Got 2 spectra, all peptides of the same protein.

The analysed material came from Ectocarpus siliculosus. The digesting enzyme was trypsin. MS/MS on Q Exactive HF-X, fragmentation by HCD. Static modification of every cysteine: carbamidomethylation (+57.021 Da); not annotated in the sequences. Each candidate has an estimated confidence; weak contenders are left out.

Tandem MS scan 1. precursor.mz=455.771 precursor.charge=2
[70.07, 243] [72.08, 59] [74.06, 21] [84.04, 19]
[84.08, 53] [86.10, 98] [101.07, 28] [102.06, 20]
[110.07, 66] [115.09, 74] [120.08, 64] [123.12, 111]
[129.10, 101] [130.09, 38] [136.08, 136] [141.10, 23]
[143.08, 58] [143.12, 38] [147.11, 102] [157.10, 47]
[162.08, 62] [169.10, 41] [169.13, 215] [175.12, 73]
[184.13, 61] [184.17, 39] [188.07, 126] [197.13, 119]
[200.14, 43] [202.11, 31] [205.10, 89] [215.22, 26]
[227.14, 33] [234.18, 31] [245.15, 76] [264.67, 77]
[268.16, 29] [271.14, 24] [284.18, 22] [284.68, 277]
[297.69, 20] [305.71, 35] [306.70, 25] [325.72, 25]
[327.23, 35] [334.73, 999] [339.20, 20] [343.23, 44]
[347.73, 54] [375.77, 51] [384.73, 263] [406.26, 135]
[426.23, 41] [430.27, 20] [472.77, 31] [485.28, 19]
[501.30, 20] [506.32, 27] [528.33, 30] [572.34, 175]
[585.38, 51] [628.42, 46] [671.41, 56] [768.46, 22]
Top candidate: AAPVAASPVK - 99%
Interpreted peaks: 70.07: Imm-P, 72.08: Imm-V, 84.08: Imm-K-NH3, 115.09: a2+, 129.10: y1-H2O+, 130.09: y1-NH3+, 143.08: b2+, 147.11: y1+, 268.16: internal-APV, 339.20: b4+, 343.23: y3+, 384.73: y8++, 426.23: internal-PVAAS, 430.27: y4+, 501.30: y5+, 572.34: y6+, 671.41: y7+, 768.46: y8+

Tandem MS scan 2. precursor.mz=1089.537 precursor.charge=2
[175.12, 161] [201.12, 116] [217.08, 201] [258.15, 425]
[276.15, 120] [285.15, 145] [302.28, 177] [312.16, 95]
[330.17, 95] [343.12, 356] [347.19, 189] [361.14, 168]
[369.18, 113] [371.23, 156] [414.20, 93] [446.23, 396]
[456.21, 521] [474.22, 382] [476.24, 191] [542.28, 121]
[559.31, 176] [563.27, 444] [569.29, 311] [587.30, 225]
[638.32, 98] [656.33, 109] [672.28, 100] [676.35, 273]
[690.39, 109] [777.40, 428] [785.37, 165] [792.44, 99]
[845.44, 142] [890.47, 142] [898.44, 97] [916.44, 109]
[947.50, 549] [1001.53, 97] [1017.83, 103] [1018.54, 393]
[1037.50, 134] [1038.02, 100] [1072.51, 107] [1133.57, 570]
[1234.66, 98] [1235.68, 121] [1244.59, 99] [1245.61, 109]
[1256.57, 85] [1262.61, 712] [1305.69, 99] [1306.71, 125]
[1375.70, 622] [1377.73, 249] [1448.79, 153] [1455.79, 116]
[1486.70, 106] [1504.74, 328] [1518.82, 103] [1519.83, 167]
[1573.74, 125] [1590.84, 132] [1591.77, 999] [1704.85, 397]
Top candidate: SESGLLSELEDAGLTLSEAEK - 99%
Interpreted peaks: 201.12: internal-LS, 217.08: b2+, 258.15: y2-H2O+, 276.15: y2+, 330.17: y3-NH3+, 343.12: b4-H2O+, 347.19: y3+, 361.14: b4+, 446.23: a5+, 456.21: b5-H2O+, 474.22: b5+, 476.24: y4+, 559.31: a6+, 563.27: y5+, 569.29: b6-H2O+, 587.30: b6+, 656.33: b7-H2O+, 676.35: y6+, 777.40: y7+, 785.37: b8-H2O+, 890.47: y8+, 947.50: y9+, 1018.54: y10+, 1037.50: y20-NH3++, 1133.57: y11+, 1244.59: y12-H2O+, 1245.61: y12-H2O+ isotope, 1262.61: y12+, 1375.70: y13+, 1504.74: y14+, 1591.77: y15+, 1704.85: y16+

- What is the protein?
  Uncharacterized protein (Esi_0012_0107, D8LDI8).

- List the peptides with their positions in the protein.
  SESGLLSELEDAGLTLSEAEK (106-126), AAPVAASPVK (186-195).

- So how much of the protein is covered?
  Covered: 31 of 296 residues = 10%.